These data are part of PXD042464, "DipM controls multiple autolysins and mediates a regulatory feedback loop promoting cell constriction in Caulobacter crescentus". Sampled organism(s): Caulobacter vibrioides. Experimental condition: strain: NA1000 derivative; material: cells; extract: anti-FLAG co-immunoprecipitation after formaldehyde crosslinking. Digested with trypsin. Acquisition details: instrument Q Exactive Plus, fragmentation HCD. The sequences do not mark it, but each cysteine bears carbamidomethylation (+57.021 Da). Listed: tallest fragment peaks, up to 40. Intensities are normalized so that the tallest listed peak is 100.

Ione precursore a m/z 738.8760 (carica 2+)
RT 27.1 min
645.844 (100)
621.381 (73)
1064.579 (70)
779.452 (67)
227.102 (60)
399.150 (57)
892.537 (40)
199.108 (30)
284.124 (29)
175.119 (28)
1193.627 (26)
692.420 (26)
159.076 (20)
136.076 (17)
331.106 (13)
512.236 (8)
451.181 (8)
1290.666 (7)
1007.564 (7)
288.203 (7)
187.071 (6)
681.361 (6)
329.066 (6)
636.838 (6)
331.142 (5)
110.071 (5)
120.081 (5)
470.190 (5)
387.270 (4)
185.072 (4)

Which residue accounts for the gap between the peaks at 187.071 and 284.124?
The gap equals 97.053 and corresponds to proline (P), which has a residue mass of 97.053.

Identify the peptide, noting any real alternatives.
DAPEGDLSAPHVIR [very high]

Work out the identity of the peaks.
[(175.119, "y1"), (288.203, "y2"), (387.270, "y3"), (621.381, "y5"), (692.420, "y6"), (779.452, "y7"), (892.537, "y8"), (1007.564, "y9"), (1064.579, "y10"), (1193.627, "y11"), (1290.666, "y12"), (645.844, "y12(2+)"), (681.361, "y13(2+)"), (187.071, "b2"), (284.124, "b3"), (470.190, "b5"), (636.838, "y12-H2O(2+)"), (159.076, "a2"), (199.108, "internal PE-CO"), (227.102, "internal PE"), (399.150, "internal PEGD"), (512.236, "internal PEGDL"), (110.071, "imm H")]

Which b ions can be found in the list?
b2, b3 and b5.

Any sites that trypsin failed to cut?
No, none.

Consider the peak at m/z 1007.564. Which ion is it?
That peak, m/z 1007.564, is y9: the last 9 residues (DLSAPHVIR), charge 1+.

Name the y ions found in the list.
y1, y2, y3, y5, y6, y7, y8, y9, y10, y11, y12 and y13.